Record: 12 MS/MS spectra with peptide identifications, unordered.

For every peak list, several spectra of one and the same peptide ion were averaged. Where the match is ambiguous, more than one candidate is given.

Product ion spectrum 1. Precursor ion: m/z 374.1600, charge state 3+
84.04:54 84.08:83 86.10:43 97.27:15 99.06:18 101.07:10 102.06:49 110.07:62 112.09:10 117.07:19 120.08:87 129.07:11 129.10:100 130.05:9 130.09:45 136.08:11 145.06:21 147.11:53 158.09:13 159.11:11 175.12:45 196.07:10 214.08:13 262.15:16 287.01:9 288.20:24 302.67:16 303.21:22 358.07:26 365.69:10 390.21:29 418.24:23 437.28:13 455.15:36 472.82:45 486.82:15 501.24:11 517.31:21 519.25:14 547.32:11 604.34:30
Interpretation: HSDDFEQSR
Chance of being right: 99%
Formula: C45H65N15O19
Explained intensity: 38%
Stretches of unproven order: H1-D4
Annotation: 175.12 [y1] | 262.15 [y2] | 390.21 [y3] | 519.25 [y4] | 455.15 [b4] | 158.09 [y1-NH3] | 501.24 [y4-H2O] | 84.04 [E-H2O immonium] | 101.07 [Q immonium] | 102.06 [E immonium] | 110.07 [H immonium] | 112.09 [R-NH3 immonium] | 120.08 [F immonium]

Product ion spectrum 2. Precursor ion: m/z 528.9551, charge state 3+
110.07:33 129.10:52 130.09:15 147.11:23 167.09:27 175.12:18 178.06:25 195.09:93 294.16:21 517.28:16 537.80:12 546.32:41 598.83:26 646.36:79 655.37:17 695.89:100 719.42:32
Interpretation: GHVAEPHRQVWIR
Chance of being right: 90%
Formula: C71H109N25O17
Explained intensity: 67%
Stretches of unproven order: G1-H2, A4-E5, P6-I12
Annotation: 175.12 [y1] | 546.32 [y8++] | 646.36 [y10++] | 695.89 [y11++] | 195.09 [b2] | 294.16 [b3] | 537.80 [y8-NH3++] | 167.09 [a2] | 110.07 [H immonium]

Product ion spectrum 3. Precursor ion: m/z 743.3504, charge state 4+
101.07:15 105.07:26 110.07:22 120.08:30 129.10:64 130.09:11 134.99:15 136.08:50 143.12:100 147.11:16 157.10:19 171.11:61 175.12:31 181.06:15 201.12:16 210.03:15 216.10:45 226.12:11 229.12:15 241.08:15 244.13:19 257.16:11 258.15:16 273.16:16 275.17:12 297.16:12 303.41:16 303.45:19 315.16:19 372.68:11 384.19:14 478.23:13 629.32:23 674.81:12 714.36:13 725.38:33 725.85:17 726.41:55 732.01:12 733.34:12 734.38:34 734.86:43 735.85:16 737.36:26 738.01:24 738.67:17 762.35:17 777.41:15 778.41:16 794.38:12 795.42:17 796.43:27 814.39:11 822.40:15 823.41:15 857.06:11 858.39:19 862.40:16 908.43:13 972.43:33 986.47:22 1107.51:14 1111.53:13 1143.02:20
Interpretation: GLSQGSGVAFDNEKFAYNINNN[Deamidated]GHM[Oxidation]LR
Chance of being right: 85%
Alternatives: anything else (15%)
Formula: C127H192N38O43S
Explained intensity: 41%
Stretches of unproven order: G1-L2, G5-S6, G7-V8, F10-I19, G23-L26
Annotation: 175.12 [y1] | 629.32 [y5] | 315.16 [y5++] | 372.68 [y6++] | 858.39 [y7] | 972.43 [y8] | 1107.51 [y18++] | 738.67 [y18+++] | 1143.02 [y19++] | 762.35 [y19+++] | 814.39 [y21+++] | 862.40 [y23+++] | 171.11 [b2] | 258.15 [b3] | 794.38 [y7-CH4SO] | 908.43 [y8-CH4SO] | 143.12 [a2] | 226.12 [int SGV-H2O] | 244.13 [int SGV] | 101.07 [Q immonium] | 110.07 [H immonium] | 120.08 [F immonium] | 136.08 [Y immonium]

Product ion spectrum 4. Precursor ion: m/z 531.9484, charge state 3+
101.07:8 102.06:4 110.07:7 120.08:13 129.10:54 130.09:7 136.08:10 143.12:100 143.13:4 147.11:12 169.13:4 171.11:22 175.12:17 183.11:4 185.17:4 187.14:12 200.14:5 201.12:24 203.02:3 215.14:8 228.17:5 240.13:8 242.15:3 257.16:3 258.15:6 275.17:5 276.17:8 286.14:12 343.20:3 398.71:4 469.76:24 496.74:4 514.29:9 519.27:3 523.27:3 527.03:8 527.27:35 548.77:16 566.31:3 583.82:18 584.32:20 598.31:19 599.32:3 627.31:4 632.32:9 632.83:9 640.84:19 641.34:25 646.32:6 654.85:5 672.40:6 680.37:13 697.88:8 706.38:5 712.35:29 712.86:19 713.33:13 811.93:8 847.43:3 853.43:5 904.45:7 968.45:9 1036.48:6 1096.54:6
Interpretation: GIDIVKDM[Oxidation]GGGFLQK
Chance of being right: 99%
Formula: C70H116N18O22S
Explained intensity: 48%
Stretches of unproven order: G1-I2, G9-L13
Annotation: 147.11 [y1] | 275.17 [y2] | 706.38 [y7] | 853.43 [y8] | 968.45 [y9] | 1096.54 [y10] | 548.77 [y10++] | 598.31 [y11++] | 654.85 [y12++] | 712.35 [y13++] | 171.11 [b2] | 286.14 [b3] | 129.10 [y1-H2O] | 130.09 [y1-NH3] | 257.16 [y2-H2O] | 904.45 [y9-CH4SO] | 566.31 [y11-CH4SO++] | 680.37 [y13-CH4SO++] | 143.12 [a2] | 258.15 [a3] | 343.20 [int VKD] | 101.07 [Q immonium] | 120.08 [F immonium]

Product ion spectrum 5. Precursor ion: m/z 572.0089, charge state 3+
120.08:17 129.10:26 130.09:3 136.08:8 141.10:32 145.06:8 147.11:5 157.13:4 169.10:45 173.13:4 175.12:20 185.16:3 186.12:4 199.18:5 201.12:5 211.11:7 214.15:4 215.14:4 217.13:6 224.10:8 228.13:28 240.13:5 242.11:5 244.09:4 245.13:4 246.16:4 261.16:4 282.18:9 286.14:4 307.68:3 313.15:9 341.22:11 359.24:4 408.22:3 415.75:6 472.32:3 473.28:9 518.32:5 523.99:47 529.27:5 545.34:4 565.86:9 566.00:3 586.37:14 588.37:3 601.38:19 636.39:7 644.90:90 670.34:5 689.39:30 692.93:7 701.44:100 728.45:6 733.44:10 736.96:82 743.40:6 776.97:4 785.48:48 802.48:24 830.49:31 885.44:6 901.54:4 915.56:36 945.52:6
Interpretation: GSPALSAFRINKLLAR
Chance of being right: 98%
Formula: C77H132N24O20
Explained intensity: 66%
Stretches of unproven order: G1-S2, F8-K12
Annotation: 175.12 [y1] | 246.16 [y2] | 359.24 [y3] | 472.32 [y4] | 565.86 [y9++] | 601.38 [y10++] | 644.90 [y11++] | 701.44 [y12++] | 736.96 [y13++] | 785.48 [y14++] | 523.99 [y14+++] | 145.06 [b2] | 242.11 [b3] | 313.15 [b4] | 636.39 [y11-NH3++] | 692.93 [y12-NH3++] | 728.45 [y13-NH3++] | 776.97 [y14-NH3++] | 224.10 [b3-H2O] | 408.22 [b5-H2O] | 566.00 [precursor-H2O+++] | 141.10 [int PA-CO] | 169.10 [int PA] | 173.13 [int LS-CO] | 201.12 [int LS] | 228.13 [int IN] | 282.18 [int PAL] | 120.08 [F immonium]

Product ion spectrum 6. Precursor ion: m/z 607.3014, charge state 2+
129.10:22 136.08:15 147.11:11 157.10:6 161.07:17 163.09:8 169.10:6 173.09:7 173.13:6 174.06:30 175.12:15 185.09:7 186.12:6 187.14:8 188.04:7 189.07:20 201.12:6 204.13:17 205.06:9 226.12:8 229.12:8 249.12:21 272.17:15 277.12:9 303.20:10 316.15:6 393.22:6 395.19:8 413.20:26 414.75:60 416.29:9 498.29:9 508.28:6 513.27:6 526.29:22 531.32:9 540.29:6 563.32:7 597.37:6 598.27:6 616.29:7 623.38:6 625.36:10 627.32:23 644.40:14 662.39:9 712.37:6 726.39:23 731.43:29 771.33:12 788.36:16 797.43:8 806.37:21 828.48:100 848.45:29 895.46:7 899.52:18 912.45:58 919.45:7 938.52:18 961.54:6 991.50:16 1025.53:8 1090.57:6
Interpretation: GMIN[Deamidated]AVSFM[Oxidation]VK
Chance of being right: 99%
Formula: C53H88N12O16S2
Explained intensity: 27%
Stretches of unproven order: G1-M2, M9-V10
Annotation: 147.11 [y1] | 393.22 [y3] | 540.29 [y4] | 627.32 [y5] | 726.39 [y6] | 797.43 [y7] | 912.45 [y8] | 1025.53 [y9] | 513.27 [y9++] | 189.07 [b2] | 129.10 [y1-H2O] | 563.32 [y5-CH4SO] | 662.39 [y6-CH4SO] | 848.45 [y8-CH4SO] | 961.54 [y9-CH4SO] | 161.07 [a2]

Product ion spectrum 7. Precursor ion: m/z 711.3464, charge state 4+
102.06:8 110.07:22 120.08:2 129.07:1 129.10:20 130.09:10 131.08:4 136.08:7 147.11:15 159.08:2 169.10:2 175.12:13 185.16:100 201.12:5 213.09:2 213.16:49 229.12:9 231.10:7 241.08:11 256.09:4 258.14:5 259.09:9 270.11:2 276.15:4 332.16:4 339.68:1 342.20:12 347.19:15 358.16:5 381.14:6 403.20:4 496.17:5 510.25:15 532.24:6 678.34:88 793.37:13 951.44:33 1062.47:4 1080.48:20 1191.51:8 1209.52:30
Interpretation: GMLQAGSLLC[Carbamidomethyl]FDKLVEEGTDPAYAEK
Chance of being right: 90%
Formula: C124H196N30O42S2
Explained intensity: 91%
Stretches of unproven order: G1-V15, G18-T19, P21-A22
Annotation: 147.11 [y1] | 276.15 [y2] | 347.19 [y3] | 510.25 [y4] | 678.34 [y6] | 339.68 [y6++] | 793.37 [y7] | 951.44 [y9] | 1080.48 [y10] | 1209.52 [y11] | 129.10 [y1-H2O] | 130.09 [y1-NH3] | 258.14 [y2-H2O] | 1062.47 [y10-H2O] | 1191.51 [y11-H2O] | 129.07 [int AG] | 131.08 [int GT-CO] | 159.08 [int GT] | 169.10 [int PA] | 185.16 [int LV-CO] | 201.12 [int SL] | 213.09 [int DP] | 213.16 [int LV] | 229.12 [int VE] | 231.10 [int EE-CO] | 241.08 [int EE-H2O] | 259.09 [int EE] | 332.16 [int PAY] | 342.20 [int LVE] | 358.16 [int VEE] | 403.20 [int PAYA] | 532.24 [int PAYAE] | 102.06 [E immonium] | 120.08 [F immonium] | 136.08 [Y immonium]

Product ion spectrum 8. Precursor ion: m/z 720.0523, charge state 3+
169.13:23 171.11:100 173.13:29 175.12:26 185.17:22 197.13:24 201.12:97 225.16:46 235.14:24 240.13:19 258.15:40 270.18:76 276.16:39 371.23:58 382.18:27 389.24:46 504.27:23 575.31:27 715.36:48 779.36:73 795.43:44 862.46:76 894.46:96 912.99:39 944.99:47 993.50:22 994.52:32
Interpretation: GLVTPVLRDVDTLGM[Oxidation]ADIEK
Chance of being right: 90%
Formula: C93H160N24O32S
Explained intensity: 83%
Stretches of unproven order: G1-L2, P5-D11, T12-L13, G14-M15, E19-K20
Annotation: 276.16 [y2] | 389.24 [y3] | 504.27 [y4] | 575.31 [y5] | 779.36 [y7] | 993.50 [y9] | 894.46 [y16++] | 944.99 [y17++] | 994.52 [y18++] | 171.11 [b2] | 270.18 [b3] | 371.23 [b4] | 258.15 [y2-H2O] | 715.36 [y7-CH4SO] | 862.46 [y16-CH4SO++] | 912.99 [y17-CH4SO++] | 169.13 [int PV-CO] | 173.13 [int VT-CO] | 197.13 [int PV] | 201.12 [int VT]

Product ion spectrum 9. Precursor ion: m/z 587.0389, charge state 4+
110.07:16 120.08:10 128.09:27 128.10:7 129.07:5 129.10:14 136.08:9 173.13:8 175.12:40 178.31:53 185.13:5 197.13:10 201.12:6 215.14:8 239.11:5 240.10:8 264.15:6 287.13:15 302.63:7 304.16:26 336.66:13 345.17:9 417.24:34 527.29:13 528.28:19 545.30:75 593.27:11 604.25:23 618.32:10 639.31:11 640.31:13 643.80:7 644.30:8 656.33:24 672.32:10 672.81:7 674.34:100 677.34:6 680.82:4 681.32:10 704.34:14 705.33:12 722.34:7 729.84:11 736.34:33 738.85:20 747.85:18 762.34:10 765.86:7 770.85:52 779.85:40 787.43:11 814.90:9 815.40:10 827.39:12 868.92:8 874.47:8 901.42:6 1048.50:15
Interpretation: GRM[Oxidation]NELM[Oxidation]ALHTGQSLEQIER
Chance of being right: 99%
Formula: C95H161N31O34S2
Explained intensity: 67%
Stretches of unproven order: G1-E5, M7-H10
Annotation: 175.12 [y1] | 304.16 [y2] | 417.24 [y3] | 545.30 [y4] | 674.34 [y5] | 787.43 [y6] | 874.47 [y7] | 814.90 [y14++] | 604.25 [b5] | 302.63 [b5++] | 593.27 [b10++] | 643.80 [b11++] | 672.32 [b12++] | 736.34 [b13++] | 779.85 [b14++] | 681.32 [b18+++] | 287.13 [y2-NH3] | 527.29 [y4-H2O] | 528.28 [y4-NH3] | 264.15 [y4-H2O++] | 656.33 [y5-H2O] | 640.31 [y11-H2O++] | 770.85 [b14-H2O++] | 827.39 [b15-H2O++] | 173.13 [int SL-CO] | 185.13 [int AL] | 201.12 [int SL] | 239.11 [int HT] | 110.07 [H immonium] | 644.30 [b11++ iso1] | 672.81 [b12++ iso1] | 815.40 [y14++ iso1]

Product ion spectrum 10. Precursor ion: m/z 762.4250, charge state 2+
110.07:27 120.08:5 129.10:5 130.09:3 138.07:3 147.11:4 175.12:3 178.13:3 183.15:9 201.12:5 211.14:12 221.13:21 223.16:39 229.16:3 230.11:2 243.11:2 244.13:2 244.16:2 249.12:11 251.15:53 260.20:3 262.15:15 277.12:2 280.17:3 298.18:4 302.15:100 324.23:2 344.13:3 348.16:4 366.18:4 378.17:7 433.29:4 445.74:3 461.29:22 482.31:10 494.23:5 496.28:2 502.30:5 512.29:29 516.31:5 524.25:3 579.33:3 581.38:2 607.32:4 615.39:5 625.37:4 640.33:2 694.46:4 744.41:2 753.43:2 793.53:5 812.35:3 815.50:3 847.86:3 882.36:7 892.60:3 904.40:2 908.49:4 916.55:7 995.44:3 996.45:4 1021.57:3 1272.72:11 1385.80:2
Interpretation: HIDQITTVLN[Deamidated]QLK
Chance of being right: 99%
Formula: C67H114N18O22
Explained intensity: 30%
Stretches of unproven order: H1-I2, T6-V8, N10-Q11
Annotation: 147.11 [y1] | 260.20 [y2] | 251.15 [b2] | 366.18 [b3] | 494.23 [b4] | 607.32 [b5] | 908.49 [b8] | 1021.57 [b9] | 129.10 [y1-H2O] | 130.09 [y1-NH3] | 348.16 [b3-H2O] | 445.74 [b8-H2O++] | 223.16 [a2] | 579.33 [a5] | 110.07 [H immonium]

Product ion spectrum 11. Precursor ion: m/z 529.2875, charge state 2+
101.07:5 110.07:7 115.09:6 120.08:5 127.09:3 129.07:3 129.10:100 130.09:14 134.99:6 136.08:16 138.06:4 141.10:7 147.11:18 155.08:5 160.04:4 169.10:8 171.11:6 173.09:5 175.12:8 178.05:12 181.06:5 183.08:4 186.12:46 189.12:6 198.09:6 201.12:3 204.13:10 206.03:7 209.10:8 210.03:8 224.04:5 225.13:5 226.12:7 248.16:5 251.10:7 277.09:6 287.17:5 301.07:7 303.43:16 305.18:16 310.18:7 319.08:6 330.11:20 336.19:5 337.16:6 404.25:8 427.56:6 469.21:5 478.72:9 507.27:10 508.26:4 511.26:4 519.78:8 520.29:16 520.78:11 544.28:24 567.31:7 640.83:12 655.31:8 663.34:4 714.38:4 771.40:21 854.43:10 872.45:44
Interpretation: GKTGFYVTGK
Chance of being right: 99%
Formula: C49H76N12O14
Explained intensity: 53%
Stretches of unproven order: G1-K2
Annotation: 147.11 [y1] | 204.13 [y2] | 305.18 [y3] | 404.25 [y4] | 567.31 [y5] | 714.38 [y6] | 771.40 [y7] | 872.45 [y8] | 186.12 [b2] | 287.17 [b3] | 854.43 [b8] | 129.10 [y1-H2O] | 130.09 [y1-NH3] | 169.10 [b2-NH3] | 520.29 [precursor-H2O++] | 469.21 [int TGFY] | 120.08 [F immonium] | 136.08 [Y immonium] | 520.78 [precursor-H2O++ iso1]

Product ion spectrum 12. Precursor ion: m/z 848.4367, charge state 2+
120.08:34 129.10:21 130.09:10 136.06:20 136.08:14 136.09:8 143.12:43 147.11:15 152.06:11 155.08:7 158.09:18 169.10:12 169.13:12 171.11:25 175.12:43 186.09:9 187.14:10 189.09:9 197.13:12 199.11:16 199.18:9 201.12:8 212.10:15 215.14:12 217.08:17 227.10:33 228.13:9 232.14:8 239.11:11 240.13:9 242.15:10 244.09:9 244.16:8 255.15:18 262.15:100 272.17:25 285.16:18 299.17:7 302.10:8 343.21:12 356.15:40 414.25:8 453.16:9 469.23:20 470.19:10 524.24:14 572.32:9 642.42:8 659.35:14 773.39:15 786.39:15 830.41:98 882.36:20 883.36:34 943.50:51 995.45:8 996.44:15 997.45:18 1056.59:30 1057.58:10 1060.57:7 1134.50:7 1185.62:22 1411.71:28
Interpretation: GINPEELLGNSSAAAPR
Chance of being right: 99%
Formula: C71H118N22O26
Explained intensity: 47%
Stretches of unproven order: G1-I2, P4-E5, S12-A13
Annotation: 175.12 [y1] | 272.17 [y2] | 343.21 [y3] | 414.25 [y4] | 572.32 [y6] | 659.35 [y7] | 773.39 [y8] | 830.41 [y9] | 943.50 [y10] | 1056.59 [y11] | 1185.62 [y12] | 1411.71 [y14] | 171.11 [b2] | 285.16 [b3] | 158.09 [y1-NH3] | 255.15 [y2-NH3] | 143.12 [a2] | 240.13 [int AAP] | 356.15 [int PEE] | 469.23 [int PEEL] | 470.19 [int NPEE] | 1057.58 [y11 iso1]

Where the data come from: Derived from Escherichia coli. Fragmentation was carried out by HCD.